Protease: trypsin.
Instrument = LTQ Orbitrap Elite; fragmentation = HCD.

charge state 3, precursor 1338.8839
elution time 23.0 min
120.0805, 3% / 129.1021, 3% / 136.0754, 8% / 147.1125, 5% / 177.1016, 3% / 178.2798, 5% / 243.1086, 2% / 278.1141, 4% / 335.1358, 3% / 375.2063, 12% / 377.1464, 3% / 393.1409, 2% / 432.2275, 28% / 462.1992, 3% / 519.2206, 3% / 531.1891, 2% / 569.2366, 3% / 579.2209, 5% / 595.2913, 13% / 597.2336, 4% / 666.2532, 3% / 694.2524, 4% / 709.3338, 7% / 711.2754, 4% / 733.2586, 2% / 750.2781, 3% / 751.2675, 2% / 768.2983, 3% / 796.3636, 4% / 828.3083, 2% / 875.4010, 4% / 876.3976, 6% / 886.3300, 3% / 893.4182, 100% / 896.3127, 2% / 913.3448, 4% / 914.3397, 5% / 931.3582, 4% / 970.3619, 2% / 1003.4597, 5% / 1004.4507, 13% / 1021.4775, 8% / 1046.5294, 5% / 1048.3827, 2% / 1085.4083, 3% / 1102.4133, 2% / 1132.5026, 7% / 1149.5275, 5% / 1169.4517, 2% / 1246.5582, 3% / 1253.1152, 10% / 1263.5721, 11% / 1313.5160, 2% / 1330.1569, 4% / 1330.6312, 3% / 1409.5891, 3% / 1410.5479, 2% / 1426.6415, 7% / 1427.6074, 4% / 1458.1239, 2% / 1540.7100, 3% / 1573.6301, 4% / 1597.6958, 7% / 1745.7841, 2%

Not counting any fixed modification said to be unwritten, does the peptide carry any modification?
No, there is none to report.

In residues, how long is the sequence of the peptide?
39 residues.

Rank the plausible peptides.
GFGDGYNGYGGGPGGNYGSGSYNDFGNYNQQPSNYGPMK (99%)

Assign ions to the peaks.
y8 = 893.4182, y4 = 432.2275, y9-NH3 = 1004.4507, y5 = 595.2913, y3 = 375.2063, y11 = 1263.5721, immonium Y = 136.0754, y9 = 1021.4775, y6 = 709.3338, y14 = 1597.6958, y10-NH3 = 1132.5026, y12 = 1426.6415, y8-NH3 = 876.3976, y10 = 1149.5275, b6-H2O = 579.2209, y9-H2O = 1003.4597, b9-NH3 = 914.3397, y1 = 147.1125, b6 = 597.2336, y7 = 796.3636, b9-H2O = 913.3448, b7 = 711.2754, b7-NH3 = 694.2524, int YN = 278.1141, b9 = 931.3582, y8-H2O = 875.4010, b8 = 768.2983, int GYN = 335.1358, b4 = 377.1464, b12-NH3 = 1085.4083, y11-NH3 = 1246.5582, y1-H2O = 129.1021, a6 = 569.2366, b8-H2O = 750.2781, int PSNYG = 519.2206, int PSNY = 462.1992, a2 = 177.1016, immonium F = 120.0805, b8-NH3 = 751.2675, b12 = 1102.4133, int NQ = 243.1086, b10-H2O = 970.3619, b15 = 1313.5160, int YND = 393.1409, b16-NH3 = 1410.5479

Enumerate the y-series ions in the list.
y1, y3, y4, y5, y6, y7, y8, y9, y10, y11, y12 and y14.

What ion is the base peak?
At m/z 893.4182: y8, corresponding to the last 8 residues (PSNYGPMK), charge 1+.

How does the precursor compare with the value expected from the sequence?
The deviation from the calculated m/z of 1338.8822 is +1.3 ppm.